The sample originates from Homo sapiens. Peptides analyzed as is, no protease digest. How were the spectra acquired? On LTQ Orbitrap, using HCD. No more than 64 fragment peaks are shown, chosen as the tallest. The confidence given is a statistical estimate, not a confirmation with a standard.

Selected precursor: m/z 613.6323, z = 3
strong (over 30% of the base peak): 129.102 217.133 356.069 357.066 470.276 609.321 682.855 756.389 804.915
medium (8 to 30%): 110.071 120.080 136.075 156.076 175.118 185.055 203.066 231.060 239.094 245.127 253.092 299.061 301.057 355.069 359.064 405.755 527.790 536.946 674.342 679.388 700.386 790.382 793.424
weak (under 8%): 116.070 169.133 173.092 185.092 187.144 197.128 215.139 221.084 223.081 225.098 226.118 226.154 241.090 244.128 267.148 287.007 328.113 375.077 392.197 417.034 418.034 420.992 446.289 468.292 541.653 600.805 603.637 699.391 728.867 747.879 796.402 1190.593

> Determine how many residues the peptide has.
The peptide has 14 residues.

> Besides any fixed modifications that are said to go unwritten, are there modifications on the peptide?
No.

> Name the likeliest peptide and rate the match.
DDPFFYDEHTLRKR
How sure: 0.99
Runners-up: none close

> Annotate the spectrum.
110.071 → imm H
120.080 → imm F
136.075 → imm Y
175.118 → y1
187.144 → int. TL-28
197.128 → int. TL-18
203.066 → a2
215.139 → int. TL
217.133 → int. PF-28
231.060 → b2
245.127 → int. PF
328.113 → b3
392.197 → int. PFF
405.755 → y6^2
470.276 → y7^2
527.790 → y8^2
536.946 → y12^3
600.805 → y9-17^2
609.321 → y9^2
674.342 → y10-17^2
682.855 → y10^2
747.879 → y11-17^2
756.389 → y11^2
796.402 → y12-17^2
804.915 → y12^2